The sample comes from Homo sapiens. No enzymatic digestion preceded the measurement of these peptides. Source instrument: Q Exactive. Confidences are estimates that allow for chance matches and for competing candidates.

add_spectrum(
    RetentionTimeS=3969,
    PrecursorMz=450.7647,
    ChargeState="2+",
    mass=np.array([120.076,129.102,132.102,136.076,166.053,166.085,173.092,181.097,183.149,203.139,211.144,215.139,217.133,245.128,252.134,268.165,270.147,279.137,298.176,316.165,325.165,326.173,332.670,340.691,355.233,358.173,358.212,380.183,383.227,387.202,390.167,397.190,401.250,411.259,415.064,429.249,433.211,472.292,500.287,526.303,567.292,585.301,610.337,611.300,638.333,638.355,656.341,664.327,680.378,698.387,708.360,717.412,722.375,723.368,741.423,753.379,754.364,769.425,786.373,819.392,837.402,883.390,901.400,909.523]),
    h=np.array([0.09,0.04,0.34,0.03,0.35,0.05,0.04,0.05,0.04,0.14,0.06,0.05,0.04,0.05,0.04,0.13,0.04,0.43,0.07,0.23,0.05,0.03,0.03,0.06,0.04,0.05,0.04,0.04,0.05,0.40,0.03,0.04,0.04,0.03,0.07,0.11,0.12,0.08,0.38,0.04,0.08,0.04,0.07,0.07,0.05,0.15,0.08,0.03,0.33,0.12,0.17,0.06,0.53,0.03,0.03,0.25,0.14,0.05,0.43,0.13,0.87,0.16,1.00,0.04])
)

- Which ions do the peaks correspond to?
  132.10 y1 +L | 203.14 y2 +A | 211.14 b2 +IP | 358.21 b3 +F | 429.25 b4 +A | 500.29 b5 +A | 698.39 b7 +PT | 769.43 b8 +A | 383.23 y4-H2O | 680.38 b7-H2O | 183.15 a2 | 472.29 a5

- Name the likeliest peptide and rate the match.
  IPFAAPTAL (confident, 99%)

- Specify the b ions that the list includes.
  b2, b3, b4, b5, b7 and b8.

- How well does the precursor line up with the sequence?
  m/z calculated: 450.7631. Resulting error: +3.5 ppm.

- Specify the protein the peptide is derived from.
  Ubiquitin-associated protein 2 (UBAP2, Q5T6F2), residues 842 to 850.